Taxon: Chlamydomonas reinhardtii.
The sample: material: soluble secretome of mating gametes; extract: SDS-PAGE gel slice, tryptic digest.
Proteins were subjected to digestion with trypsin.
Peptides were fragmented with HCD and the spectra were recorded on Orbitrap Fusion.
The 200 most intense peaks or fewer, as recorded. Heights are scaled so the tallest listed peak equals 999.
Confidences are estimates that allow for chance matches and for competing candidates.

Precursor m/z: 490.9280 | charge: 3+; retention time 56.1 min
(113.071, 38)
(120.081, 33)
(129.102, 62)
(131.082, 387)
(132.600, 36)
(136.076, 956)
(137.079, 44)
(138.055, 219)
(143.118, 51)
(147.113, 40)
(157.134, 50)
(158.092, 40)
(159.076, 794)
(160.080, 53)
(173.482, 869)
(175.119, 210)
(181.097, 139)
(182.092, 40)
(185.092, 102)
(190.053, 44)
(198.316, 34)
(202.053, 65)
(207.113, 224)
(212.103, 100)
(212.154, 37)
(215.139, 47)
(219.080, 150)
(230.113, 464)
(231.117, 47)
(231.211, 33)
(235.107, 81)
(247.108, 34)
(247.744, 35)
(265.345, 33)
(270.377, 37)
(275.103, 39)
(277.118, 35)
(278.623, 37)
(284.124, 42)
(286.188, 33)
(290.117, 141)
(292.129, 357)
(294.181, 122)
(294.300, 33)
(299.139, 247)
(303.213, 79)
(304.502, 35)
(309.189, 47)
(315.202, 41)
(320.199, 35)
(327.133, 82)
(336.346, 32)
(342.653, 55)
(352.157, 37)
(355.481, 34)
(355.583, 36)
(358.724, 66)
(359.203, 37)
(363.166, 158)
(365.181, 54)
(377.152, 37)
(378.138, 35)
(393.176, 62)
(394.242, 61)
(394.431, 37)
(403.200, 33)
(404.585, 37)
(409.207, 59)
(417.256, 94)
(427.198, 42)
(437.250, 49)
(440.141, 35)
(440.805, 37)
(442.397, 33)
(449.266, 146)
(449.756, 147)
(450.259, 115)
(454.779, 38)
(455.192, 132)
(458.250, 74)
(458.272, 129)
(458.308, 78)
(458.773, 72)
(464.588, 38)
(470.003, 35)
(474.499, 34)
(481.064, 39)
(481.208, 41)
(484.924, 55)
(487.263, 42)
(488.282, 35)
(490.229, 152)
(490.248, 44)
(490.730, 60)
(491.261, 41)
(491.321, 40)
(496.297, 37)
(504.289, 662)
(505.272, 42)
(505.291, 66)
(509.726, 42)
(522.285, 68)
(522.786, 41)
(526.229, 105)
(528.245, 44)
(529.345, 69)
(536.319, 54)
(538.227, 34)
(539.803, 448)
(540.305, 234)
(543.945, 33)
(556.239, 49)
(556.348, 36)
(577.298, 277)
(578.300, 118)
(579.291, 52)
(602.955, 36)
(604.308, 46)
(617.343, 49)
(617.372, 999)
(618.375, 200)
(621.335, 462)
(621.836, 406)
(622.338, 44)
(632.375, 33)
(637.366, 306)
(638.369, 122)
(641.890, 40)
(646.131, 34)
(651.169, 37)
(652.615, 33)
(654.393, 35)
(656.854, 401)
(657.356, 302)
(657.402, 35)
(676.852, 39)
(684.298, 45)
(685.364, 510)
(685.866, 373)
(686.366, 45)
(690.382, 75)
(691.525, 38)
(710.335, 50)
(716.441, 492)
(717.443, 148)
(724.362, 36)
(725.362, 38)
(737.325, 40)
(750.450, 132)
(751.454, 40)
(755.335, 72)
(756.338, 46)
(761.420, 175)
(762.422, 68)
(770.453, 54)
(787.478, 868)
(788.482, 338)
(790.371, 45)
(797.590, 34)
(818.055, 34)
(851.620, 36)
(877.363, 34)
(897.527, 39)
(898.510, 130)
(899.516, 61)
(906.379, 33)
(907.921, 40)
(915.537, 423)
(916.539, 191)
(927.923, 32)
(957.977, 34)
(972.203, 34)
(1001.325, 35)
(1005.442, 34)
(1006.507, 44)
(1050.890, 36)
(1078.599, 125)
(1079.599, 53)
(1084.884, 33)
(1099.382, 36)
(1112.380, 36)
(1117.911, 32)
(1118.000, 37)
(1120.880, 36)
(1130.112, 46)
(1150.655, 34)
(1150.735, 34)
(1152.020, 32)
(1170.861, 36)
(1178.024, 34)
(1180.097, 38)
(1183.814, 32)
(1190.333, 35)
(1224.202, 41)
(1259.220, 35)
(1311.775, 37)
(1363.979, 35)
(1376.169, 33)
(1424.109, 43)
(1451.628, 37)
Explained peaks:
175.119,y1
303.213,y2
417.256,y3
504.289,y4
617.372,y5
309.189,y5++
716.441,y6
358.724,y6++
787.478,y7
394.242,y7++
915.537,y8
458.272,y8++
1078.599,y9
539.803,y9++
621.335,y10++
656.854,y11++
685.364,y12++
159.076,b2
230.113,b3
393.176,b4
556.239,b5
684.298,b6
755.335,b7
158.092,y1-NH3
286.188,y2-NH3
487.263,y4-NH3
770.453,y7-NH3
897.527,y8-H2O
898.510,y8-NH3
449.266,y8-H2O++
449.756,y8-NH3++
676.852,y12-NH3++
212.103,b3-H2O
538.227,b5-H2O
737.325,b7-H2O
131.082,a2
365.181,a4
528.245,a5
484.924,precursor-H2O+++
207.113,AY-CO internal
235.107,AY internal
292.129,YQ internal
299.139,YY-CO internal
327.133,YY internal
363.166,YQA internal
455.192,YYQ internal
526.229,AYYQ internal
136.076,Imm-Y
137.079,Imm-Y 13C
160.080,b2 13C
231.117,b3 13C
450.259,y8-NH3++ 13C
458.773,y8++ 13C
505.291,y4 13C
540.305,y9++ 13C
618.375,y5 13C
621.836,y10++ 13C
622.338,y10++ 13C2
657.356,y11++ 13C
685.866,y12++ 13C
686.366,y12++ 13C2
717.443,y6 13C
756.338,b7 13C
788.482,y7 13C
899.516,y8-NH3 13C
916.539,y8 13C
1079.599,y9 13C
Candidates:
#1 TGAYYQAVLSNKR - 99%
PTMs: none | Error: -0.3 ppm | Share of listed intensity explained: 64% | Bonds covered: 12 of 12 | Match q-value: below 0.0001 | From protein: Protein arginine N-methyltransferase domain-containing protein (CHLRE_12g558100v5, A8JGX5) | Position in protein: 47-59